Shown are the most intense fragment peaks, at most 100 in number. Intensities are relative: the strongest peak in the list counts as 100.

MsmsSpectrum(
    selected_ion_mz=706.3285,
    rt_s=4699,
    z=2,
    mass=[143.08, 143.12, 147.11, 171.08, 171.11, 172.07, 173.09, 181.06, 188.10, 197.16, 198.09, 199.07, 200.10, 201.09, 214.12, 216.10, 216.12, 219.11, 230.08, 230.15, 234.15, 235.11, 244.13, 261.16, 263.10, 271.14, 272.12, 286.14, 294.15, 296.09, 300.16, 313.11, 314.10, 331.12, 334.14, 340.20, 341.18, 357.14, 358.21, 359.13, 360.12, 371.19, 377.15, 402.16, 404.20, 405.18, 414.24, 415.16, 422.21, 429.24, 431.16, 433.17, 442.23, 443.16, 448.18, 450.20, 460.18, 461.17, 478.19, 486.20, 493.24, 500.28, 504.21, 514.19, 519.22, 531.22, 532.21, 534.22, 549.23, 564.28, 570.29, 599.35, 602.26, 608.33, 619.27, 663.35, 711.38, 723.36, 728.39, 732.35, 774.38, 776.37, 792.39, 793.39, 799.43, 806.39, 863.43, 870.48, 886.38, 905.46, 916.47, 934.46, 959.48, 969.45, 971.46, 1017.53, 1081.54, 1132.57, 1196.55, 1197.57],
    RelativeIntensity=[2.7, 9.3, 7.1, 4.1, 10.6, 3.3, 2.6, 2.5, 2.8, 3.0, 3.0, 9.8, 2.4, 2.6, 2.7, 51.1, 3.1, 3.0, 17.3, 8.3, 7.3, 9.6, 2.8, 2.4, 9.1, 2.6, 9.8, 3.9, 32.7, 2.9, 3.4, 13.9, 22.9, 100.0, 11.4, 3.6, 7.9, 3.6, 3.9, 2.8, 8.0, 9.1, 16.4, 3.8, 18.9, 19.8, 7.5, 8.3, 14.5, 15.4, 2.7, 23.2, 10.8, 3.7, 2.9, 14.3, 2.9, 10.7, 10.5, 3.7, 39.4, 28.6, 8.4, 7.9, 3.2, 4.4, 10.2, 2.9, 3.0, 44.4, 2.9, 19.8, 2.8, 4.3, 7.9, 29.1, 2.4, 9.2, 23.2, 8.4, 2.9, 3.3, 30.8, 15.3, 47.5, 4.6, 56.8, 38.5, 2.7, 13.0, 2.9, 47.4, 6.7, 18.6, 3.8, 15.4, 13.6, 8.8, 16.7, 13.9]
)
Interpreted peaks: y1+ +K (147.11) | y2+ +M[+15.9949] (294.15) | y3+ +Q (422.21) | y4+ +A (493.24) | y5+ +A (564.28) | y6+ +V (663.35) | y7+ +E (792.39) | y8+ +A (863.43) | y9+ +A (934.46) | y10+ +F (1081.54) | y11+ +D (1196.55) | b2+ +TN (216.10) | b3+ +D (331.12) | b4+ +F (478.19) | b5+ +A (549.23) | y2-CH4SO+ (230.15) | y3-CH4SO+ (358.21) | y3-H2O+ (404.20) | y3-NH3+ (405.18) | y4-CH4SO+ (429.24) | y5-CH4SO+ (500.28) | y6-CH4SO+ (599.35) | y7-CH4SO+ (728.39) | y7-H2O+ (774.38) | y8-CH4SO+ (799.43) | y10-CH4SO+ (1017.53) | y11-CH4SO+ (1132.57) | b2-H2O+ (198.09) | b2-NH3+ (199.07) | b3-H2O+ (313.11) | b3-NH3+ (314.10) | b4-H2O+ (460.18) | b4-NH3+ (461.17) | b5-H2O+ (531.22) | b5-NH3+ (532.21) | b6-H2O+ (602.26) | a2+ (188.10) | a4+ (450.20) | internal AA (143.08) | internal AE-CO (173.09) | internal AQ (200.10) | internal AE (201.09) | internal FA (219.11) | internal ND (230.08) | internal DF-CO (235.11) | internal DF (263.10) | internal AAQ (271.14) | internal AAE (272.12) | internal AEV (300.16) | internal DFA (334.14) | internal AAEV (371.19) | internal NDF (377.15) | internal NDFA (448.18)
Proposed sequence: TNDFAAEVAAQM[+15.9949]K 0.99
Modifications: oxidation on M12 | Formula: C59H94N16O22S | Calculated monoisotopic mass: 1410.6449 Da | Mass error: -1.8 ppm | Explained intensity: 74% | Bonds covered: 11 of 12 | From protein: Elongation factor Ts (tsf, P61331) | Location: 294-306 | Order taken from the database: T1-N2
Likely co-fragmented peptide: GLDGVVM[+15.9949]DTSSVSK/2 at m/z 705.84, with b2+ (171.11) | y2+ (234.15) | b3+ (286.14) | b5+ (442.23) | y6+ (608.33) | y9+ (969.45)

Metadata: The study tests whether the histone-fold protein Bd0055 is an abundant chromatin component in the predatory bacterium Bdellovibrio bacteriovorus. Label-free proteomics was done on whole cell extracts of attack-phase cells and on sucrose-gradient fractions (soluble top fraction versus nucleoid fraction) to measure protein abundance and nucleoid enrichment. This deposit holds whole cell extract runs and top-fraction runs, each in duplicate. Peptides were produced with trypsin as the protease. Fragmentation was carried out by HCD.